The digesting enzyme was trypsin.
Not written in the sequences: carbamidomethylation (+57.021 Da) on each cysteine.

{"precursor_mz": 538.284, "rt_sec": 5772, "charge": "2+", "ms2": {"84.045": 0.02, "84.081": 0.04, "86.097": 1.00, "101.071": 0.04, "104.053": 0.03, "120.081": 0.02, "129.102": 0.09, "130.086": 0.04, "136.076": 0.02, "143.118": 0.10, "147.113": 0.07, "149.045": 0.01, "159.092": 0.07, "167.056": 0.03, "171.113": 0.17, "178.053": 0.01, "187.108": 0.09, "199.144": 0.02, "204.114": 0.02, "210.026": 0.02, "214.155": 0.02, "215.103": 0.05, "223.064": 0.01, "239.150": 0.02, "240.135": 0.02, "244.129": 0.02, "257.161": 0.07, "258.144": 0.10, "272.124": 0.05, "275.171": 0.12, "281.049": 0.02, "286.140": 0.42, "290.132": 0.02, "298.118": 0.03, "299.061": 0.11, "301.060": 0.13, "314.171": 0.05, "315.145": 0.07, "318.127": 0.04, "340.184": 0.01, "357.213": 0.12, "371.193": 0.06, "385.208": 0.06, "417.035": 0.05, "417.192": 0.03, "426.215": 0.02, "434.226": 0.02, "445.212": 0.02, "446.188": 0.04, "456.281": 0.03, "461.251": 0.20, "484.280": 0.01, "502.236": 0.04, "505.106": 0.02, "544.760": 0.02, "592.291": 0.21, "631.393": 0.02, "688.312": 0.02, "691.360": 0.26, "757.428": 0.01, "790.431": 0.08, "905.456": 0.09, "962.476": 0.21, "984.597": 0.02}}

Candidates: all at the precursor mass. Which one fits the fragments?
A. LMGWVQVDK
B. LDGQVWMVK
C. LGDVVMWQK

Answer: C

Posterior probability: 99%
Annotated peaks: immonium Q-NH3 84.045, immonium K-NH3 84.081, immonium L/I 86.097, immonium Q 101.071, immonium M 104.053, y1-H2O 129.102, y1-NH3 130.086, a2 143.118, y1 147.113, immonium W 159.092, b2 171.113, int. DV-CO 187.108, int. VV 199.144, int. DV 215.103, y2-H2O 257.161, a3 258.144, int. GDV 272.124, y2 275.171, b3 286.140, int. MW-CO 290.132, int. DVV 314.171, int. WQ 315.145, int. MW 318.127, a4 357.213, int. GDVV 371.193, b4 385.208, int. DVVM 445.212, int. MWQ 446.188, a5 456.281, y3 461.251, b5 484.280, y4 592.291, y5 691.360, y6 790.431, y7 905.456, y8 962.476